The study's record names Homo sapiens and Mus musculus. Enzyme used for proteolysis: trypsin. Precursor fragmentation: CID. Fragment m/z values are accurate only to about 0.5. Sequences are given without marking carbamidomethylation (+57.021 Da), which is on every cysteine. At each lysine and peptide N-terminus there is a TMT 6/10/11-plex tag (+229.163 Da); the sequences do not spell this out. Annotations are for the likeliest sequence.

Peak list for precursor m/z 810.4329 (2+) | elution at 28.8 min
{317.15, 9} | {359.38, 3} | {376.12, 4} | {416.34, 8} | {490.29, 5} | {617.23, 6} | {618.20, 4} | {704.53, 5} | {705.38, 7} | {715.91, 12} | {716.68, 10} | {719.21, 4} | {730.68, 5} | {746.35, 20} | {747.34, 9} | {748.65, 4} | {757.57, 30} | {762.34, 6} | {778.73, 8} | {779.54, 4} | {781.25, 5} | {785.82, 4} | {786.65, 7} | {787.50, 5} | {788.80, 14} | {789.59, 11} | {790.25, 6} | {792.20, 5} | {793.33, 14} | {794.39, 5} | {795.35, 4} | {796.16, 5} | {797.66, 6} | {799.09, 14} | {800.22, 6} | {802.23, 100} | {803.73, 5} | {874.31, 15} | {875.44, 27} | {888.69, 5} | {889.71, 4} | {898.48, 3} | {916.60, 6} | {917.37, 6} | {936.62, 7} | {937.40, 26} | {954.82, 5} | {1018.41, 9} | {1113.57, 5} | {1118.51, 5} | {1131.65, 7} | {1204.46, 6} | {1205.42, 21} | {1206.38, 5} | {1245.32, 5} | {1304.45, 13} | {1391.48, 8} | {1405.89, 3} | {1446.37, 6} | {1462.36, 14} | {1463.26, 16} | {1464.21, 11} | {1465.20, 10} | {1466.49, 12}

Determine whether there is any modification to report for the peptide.
No modifications to list.

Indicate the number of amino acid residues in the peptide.
It has 13 residues.

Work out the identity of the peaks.
p-17^2 802.23; b5 746.35; y8 874.31; b1 317.15; b5 iso1 747.34; b2 416.34; y11 1204.46; b7 916.60; b4 617.23; y6 704.53; b9-17 1113.57; y4 490.29; y3 376.12; b7-18 898.48

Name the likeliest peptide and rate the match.
SVSNEGLTLNNSR
Assignment confidence: very high, 99%
Other possibilities: -

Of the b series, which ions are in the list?
b1, b2, b4, b5 and b7.

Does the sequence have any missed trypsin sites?
None present.